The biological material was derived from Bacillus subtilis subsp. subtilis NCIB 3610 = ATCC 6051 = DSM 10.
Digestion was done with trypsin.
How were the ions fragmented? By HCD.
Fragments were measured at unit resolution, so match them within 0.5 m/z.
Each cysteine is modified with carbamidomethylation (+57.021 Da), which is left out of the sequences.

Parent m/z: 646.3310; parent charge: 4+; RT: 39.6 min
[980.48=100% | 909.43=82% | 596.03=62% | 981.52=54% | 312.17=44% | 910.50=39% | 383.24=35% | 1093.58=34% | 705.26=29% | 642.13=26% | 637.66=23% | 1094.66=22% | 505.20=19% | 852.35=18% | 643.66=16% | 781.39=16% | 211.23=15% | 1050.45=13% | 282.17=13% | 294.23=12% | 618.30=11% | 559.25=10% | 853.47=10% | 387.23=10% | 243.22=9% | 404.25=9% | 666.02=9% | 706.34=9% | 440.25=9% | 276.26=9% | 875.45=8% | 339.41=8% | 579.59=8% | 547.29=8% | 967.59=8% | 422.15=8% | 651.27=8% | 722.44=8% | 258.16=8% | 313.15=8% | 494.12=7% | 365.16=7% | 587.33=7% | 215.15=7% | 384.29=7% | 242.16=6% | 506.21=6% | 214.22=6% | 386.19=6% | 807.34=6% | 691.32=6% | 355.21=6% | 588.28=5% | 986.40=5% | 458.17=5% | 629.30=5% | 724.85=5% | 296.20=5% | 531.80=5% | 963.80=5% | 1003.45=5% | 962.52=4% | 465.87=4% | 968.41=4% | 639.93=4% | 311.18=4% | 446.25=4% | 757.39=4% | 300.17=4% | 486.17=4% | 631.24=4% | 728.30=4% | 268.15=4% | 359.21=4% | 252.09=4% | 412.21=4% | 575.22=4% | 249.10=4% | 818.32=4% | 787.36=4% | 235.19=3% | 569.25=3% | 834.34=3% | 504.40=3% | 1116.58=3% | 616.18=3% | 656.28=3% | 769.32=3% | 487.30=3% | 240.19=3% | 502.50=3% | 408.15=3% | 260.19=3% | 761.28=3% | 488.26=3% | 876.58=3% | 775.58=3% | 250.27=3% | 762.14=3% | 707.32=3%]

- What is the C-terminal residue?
  It is lysine (K).

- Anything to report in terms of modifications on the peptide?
  No, there is none to report.

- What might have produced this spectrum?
  QLAAQHPDSINQYIQGKDEWIK
Certainty: 0.99

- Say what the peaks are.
  m/z 260.19: y2
m/z 446.25: y3
m/z 875.45: y7
m/z 1003.45: y8
m/z 1116.58: y9
m/z 967.59: y16++
m/z 243.22: y2-NH3
m/z 214.22: a2
m/z 781.39: b14-H2O++ or y20+++
m/z 642.13: parent-H2O++++
m/z 876.58: y7 13C

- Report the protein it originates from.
  UPF0157 protein YqkA (yqkA, P54564), residues 287 to 308.